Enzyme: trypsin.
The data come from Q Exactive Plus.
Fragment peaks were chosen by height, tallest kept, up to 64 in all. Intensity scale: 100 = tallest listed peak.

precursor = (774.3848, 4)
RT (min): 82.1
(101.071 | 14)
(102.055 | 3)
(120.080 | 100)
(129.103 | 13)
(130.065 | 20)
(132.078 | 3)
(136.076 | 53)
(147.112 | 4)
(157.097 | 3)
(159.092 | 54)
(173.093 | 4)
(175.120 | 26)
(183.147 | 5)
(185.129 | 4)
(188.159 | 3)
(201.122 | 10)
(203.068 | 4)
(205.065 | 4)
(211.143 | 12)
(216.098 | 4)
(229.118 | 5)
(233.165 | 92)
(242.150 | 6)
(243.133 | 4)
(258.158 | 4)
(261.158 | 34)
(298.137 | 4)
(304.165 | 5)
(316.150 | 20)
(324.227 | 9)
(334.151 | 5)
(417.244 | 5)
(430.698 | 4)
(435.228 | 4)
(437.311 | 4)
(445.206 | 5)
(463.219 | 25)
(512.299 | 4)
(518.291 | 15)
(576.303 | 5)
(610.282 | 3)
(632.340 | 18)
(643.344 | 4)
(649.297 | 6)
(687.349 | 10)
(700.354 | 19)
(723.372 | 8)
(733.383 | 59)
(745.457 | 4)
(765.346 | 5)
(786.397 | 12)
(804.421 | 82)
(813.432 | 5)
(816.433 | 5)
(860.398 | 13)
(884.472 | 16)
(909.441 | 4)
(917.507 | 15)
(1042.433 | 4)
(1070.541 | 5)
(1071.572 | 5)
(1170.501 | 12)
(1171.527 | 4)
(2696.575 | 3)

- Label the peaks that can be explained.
  101.071: Q immonium, 102.055: E immonium, 120.080: F immonium, 129.103: int. VG-CO, 136.076: Y immonium, 157.097: int. VG, 159.092: W immonium, 173.093: int. AT, 175.120: y1, 185.129: int. LA, 201.122: int. IS, 203.068: int. SD, 205.065: int. GM(ox), 216.098: int. TN, 229.118: int. DL, 233.165: a2, 242.150: int. QL, 243.133: int. LE, 261.158: b2, 304.165: y2, 316.150: int. ISD, 417.244: y3, 435.228: a4, 445.206: b4-H2O, 463.219: b4, 518.291: y4, 576.303: b5, 632.340: y5, 723.372: b6, 733.383: y6, 786.397: y7-H2O, 804.421: y7, 909.441: b7, 917.507: y8

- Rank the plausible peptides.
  {"FISDLFWVGM(ox)FYHLYNQLATNTLER": "secure"}